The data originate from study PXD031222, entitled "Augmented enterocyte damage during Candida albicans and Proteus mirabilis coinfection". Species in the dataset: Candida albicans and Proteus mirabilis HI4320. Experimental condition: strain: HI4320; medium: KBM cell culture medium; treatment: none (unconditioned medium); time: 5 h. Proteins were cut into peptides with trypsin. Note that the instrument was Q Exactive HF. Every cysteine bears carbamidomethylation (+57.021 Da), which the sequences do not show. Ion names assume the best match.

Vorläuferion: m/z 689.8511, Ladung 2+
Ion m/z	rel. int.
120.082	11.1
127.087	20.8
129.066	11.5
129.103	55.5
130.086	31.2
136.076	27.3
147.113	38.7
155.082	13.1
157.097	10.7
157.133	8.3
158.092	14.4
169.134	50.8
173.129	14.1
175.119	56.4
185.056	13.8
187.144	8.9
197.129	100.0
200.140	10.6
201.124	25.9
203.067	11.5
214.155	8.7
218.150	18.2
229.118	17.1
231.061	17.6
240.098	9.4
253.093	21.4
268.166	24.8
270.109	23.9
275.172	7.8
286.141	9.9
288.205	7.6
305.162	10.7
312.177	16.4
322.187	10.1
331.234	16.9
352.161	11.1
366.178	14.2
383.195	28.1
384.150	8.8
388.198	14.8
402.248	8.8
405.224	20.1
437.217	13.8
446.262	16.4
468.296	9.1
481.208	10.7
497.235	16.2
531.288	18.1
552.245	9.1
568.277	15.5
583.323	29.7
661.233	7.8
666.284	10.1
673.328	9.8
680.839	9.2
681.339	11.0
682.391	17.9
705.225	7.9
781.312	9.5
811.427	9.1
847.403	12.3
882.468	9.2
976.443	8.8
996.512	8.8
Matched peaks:
147.113,y1 +K
331.234,y3 +AI
446.262,y4 +D
583.323,y5 +H
682.391,y6 +V
811.427,y7 +E
568.277,b5
129.103,y1-H2O
130.086,y1-NH3
680.839,precursor-H2O++
681.339,precursor-NH3++
Possible sequences:
  NNELPEVHDAIK: 95%
Modified residues: none
Molecular formula: C59H95N17O21
Theoretical neutral mass: 1377.6888 Da
Mass error: -0.9 ppm
Backbone bonds with an ion: 6 of 11
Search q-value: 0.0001
Source protein: Bbc1p (BBC1, A0A1D8PE54)
Protein positions: 277-288
Species: Candida albicans
Neutral mass: 1377.688 Da
Residues whose order the peaks leave open: N1-P5, A10-I11